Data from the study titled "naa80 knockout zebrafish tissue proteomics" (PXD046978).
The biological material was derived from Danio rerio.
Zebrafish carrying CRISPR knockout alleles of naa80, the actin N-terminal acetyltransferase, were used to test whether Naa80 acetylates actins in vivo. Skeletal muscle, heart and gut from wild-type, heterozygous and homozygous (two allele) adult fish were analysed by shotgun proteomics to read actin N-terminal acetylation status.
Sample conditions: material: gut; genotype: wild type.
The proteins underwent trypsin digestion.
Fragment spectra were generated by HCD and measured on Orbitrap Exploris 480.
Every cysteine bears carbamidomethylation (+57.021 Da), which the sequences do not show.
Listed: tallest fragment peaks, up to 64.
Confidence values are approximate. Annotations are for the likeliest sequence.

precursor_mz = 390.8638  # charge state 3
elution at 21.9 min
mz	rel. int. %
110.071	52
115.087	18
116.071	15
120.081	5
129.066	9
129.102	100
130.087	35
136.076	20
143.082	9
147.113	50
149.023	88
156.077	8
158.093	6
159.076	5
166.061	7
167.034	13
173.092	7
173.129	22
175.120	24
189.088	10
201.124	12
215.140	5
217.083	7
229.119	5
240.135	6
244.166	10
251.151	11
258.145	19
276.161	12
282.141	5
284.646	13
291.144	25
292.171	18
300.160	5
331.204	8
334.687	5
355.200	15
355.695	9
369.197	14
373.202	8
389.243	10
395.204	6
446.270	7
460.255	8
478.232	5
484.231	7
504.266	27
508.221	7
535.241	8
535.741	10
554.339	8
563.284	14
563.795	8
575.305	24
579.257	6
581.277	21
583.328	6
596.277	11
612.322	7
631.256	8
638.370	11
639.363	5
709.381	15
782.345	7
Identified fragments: 147.113 = y1 +K, 276.161 = y2 +E, 389.243 = y3 +L, 504.266 = y4 +D, 575.305 = y5 +A, 596.277 = b6, 782.345 = b8 +AD, 129.102 = y1-H2O, 130.087 = y1-NH3, 258.145 = y2-H2O, 508.221 = b5-NH3, 579.257 = b6-NH3, 110.071 = Imm-H
Top hit: KHDSGAADLEK
Reliability: near certain, 99%
Modifications: none
Chemical formula: C48H79N15O19
Error: +1.6 ppm
Bond coverage: 5 of 10
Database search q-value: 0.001
Protein: Huntingtin-interacting protein K (hypk, B1WB51)
Protein's organism: Danio rerio